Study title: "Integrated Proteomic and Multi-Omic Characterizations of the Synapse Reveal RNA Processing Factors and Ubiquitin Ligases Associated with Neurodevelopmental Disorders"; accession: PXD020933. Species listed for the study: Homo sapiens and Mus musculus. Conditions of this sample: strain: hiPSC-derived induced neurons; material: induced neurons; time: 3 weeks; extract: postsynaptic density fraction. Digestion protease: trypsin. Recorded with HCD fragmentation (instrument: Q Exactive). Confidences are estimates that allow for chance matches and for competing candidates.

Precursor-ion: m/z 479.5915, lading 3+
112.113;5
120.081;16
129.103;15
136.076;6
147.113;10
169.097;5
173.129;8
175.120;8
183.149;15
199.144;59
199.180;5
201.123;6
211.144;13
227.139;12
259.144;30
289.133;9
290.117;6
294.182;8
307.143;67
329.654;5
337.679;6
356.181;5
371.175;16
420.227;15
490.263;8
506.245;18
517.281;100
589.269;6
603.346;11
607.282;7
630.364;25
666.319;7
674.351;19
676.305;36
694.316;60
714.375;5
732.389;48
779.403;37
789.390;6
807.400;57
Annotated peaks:
ion	m/z
y1	147.113
y2	307.143
y3	420.227
y4	517.281
y4(2+)	259.144
y5	630.364
b5	607.282
b6	694.316
b7	807.400
y1-H2O	129.103
y2-H2O	289.133
y2-NH3	290.117
b5-H2O	589.269
b6-H2O	676.305
b7-H2O	789.390
a6	666.319
a7	779.403
internal SI-CO	173.129
internal LP-CO	183.149
internal SI	201.123
internal LP	211.144
internal PIC(cam)	371.175
imm(F)	120.081
Proposed peptide: SRFDTSILPIC(cam)K (confident)
Modified residues: carbamidomethylation on C11
Chemical formula: C63H105N17O19S
Calculated mass: 1435.7493 Da
Precursor mass error: +2.3 ppm
Cleavages seen: 7 of 11
Precursor neutral mass: 1435.753 Da
Order taken from the database: S1-T5